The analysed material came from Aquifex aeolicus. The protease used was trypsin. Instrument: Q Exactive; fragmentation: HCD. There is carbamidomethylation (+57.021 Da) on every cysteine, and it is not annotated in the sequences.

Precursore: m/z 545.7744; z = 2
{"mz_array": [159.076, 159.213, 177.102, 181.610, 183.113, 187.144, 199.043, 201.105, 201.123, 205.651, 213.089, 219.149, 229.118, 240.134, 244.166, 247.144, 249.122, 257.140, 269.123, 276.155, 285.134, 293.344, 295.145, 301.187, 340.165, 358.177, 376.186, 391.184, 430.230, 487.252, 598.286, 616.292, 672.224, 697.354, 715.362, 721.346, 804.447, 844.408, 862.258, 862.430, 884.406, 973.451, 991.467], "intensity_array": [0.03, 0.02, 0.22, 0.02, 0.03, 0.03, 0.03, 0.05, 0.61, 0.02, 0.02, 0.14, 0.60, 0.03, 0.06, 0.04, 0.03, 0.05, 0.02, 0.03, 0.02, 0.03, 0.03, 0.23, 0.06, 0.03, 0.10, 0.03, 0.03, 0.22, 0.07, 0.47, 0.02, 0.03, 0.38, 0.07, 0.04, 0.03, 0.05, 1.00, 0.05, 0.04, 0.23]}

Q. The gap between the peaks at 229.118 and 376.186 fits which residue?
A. A residue mass of 147.068, that of phenylalanine (F), matches the observed gap of 147.068.

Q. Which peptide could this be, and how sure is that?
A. VEFVEGEGPK 99%

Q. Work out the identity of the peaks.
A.
y8	862.43
a2	201.12
b2	229.12
y6	616.29
y7	715.36
y3	301.19
y9	991.47
y5	487.25
FV-CO internal	219.15
b3	376.19
y6-H2O	598.29
y2	244.17
FV internal	247.14
y4	430.23
y7-H2O	697.35
b3-H2O	358.18

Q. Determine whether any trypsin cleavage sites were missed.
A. None were missed.

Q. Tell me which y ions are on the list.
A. y2, y3, y4, y5, y6, y7, y8 and y9.

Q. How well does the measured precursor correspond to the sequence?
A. The mass error is 0.0 ppm, as the calculated m/z is 545.7744.